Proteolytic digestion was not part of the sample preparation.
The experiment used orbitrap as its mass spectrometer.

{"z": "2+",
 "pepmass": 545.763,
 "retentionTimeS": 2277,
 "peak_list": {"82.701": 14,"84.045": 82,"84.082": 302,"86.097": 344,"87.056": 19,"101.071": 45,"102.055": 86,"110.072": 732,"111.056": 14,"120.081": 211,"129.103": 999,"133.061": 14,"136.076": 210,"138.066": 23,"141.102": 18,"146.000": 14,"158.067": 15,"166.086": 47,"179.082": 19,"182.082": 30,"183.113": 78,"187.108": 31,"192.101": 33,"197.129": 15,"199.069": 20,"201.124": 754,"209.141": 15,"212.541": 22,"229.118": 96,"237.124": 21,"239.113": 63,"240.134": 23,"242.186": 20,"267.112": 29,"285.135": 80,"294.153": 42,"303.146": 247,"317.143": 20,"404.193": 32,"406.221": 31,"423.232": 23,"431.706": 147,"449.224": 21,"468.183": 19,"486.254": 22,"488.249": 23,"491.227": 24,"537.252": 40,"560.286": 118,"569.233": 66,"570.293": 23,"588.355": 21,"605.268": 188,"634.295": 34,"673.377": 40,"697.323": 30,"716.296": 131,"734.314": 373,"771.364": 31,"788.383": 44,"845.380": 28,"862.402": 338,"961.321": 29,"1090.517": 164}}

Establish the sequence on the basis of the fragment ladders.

For the precursor at m/z 545.763 in charge state 2+, the neutral mass is 1089.511 Da.

Starting from water plus a proton (19.018), the y series reads from the C-terminus:
y1 166.086: +147.068 = F
y2 303.146: +137.060 = H
y3 404.193: +101.047 = T
y4 491.227: +87.034 = S
y5 605.268: +114.041 = N
y6 734.314: +129.046 = E
y7 862.402: +128.088 = K
The gap from the last y ion to the whole peptide (MH+) is 228.12, which corresponds to possibly D + L/I, or E + V (order not shown)

Beginning at a proton (1.007), read the b ions from the N-terminus:
b2 229.118: +228.111 = possibly D + L/I, or E + V, or M + P (order not shown)
b4 486.254: +257.136 = possibly A + W, or E + K, or R + T (order not shown)
b 788.383: +302.129 = a gap, not read here
Remaining mass between the last b ion and MH+ - H2O: 284.13 = possibly F + H (order not shown)

From these steps alone: <228.111>KENSTHF.

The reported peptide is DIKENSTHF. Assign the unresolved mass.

228.111 = DI (calculated 228.111)
Peptide mass: 1089.509 Da (calculated).

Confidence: very high, 99%
Identified fragments: 201.124 -> a(2)+; 110.072 -> Imm-H; 734.314 -> y(6)+; 86.097 -> Imm-L/I; 862.402 -> y(7)+; 84.082 -> Imm-K-NH3; 303.146 -> y(2)+; 120.081 -> Imm-F; 605.268 -> y(5)+; 1090.517 -> parent+; 431.706 -> y(7)++; 716.296 -> y(6)-H2O+; 229.118 -> b(2)+; 102.055 -> Imm-E; 84.045 -> Imm-E-H2O; 285.135 -> y(2)-H2O+; 239.113 -> int TH; 166.086 -> y(1)+; 788.383 -> b(7)+; 537.252 -> parent-NH3++; 404.193 -> y(3)+; 771.364 -> b(7)-NH3+; 845.380 -> y(7)-NH3+; 491.227 -> y(4)+; 488.249 -> y(8)++; 486.254 -> b(4)+; 242.186 -> int IK; 87.056 -> Imm-N